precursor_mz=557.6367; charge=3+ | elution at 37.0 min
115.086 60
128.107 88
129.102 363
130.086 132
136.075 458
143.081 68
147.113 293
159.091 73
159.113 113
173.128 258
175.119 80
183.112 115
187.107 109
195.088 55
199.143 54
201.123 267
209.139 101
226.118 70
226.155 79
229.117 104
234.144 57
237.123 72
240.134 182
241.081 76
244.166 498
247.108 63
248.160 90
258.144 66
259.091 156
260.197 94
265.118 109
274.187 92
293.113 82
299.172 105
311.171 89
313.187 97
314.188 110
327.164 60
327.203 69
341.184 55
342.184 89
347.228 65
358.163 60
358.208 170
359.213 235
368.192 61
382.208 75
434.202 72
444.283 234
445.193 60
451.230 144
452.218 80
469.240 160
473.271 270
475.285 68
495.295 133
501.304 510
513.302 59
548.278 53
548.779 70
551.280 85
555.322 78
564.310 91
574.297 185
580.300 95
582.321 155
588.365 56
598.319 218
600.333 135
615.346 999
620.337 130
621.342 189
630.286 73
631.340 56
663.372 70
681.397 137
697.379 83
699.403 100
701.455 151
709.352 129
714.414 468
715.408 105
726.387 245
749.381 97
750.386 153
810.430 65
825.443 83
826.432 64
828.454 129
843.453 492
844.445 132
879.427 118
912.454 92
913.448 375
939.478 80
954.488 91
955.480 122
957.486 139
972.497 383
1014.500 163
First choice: EKAAISVEEVNGPSIK
Conf.: more likely than not, 70%
Runners-up: EKAALSVEEVNGPSIK (less likely, 25%)
The I/L forms fit the peaks equally well.
Observed mass: 1669.888 Da
Ions assigned (top candidate): int(AA-CO) (115.09); y1-H2O+ (129.10); y1-NH3+ (130.09); int(AA) (143.08); y1+ (147.11); int(SV-CO) (159.11); int(IS-CO) (173.13); int(IS-H2O) (183.11); int(SV) (187.11); int(IS) (201.12); int(VE) (229.12); b2-H2O+ (240.13); int(EE-H2O) (241.08); b2+ (258.14); int(EE) (259.09); y2+ (260.20); y6-H2O++ (299.17); b3-H2O+ (311.17); y3+ (347.23); int(VEE) (358.16); int(VNGP) (368.19); b4-H2O+ (382.21); y4+ (444.28); int(SVEE) (445.19); b5-H2O+ (495.30); y5+ (501.30); b5+ (513.30); b6-H2O+ (582.32); y6-NH3+ (598.32); b6+ (600.33); y6+ (615.35); b7-H2O+ (681.40); y7-NH3+ (697.38); b7+ (699.40); y7+ (714.41); b8-H2O+ (810.43); y8-H2O+ (825.44); y8-NH3+ (826.43); b8+ (828.45); y8+ (843.45); b9-H2O+ (939.48); y9-H2O+ (954.49); y9-NH3+ (955.48); b9+ (957.49); y9+ (972.50)

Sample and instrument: The material is from Maribacter sp. MAR_2009_72. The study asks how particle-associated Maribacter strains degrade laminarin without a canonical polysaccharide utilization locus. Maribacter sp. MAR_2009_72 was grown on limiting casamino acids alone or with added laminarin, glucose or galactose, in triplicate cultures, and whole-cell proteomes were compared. Recorded for this sample: strain: MAR_2009_72 (DSM 29384); material: cells; medium: HaHa_100V with 0.3 g/L casamino acids; treatment: galactose; dose: 2 g/L; time: harvest at OD600 0.25. The proteins had been digested by trypsin. Fragment spectra were generated by HCD and measured on Q Exactive HF.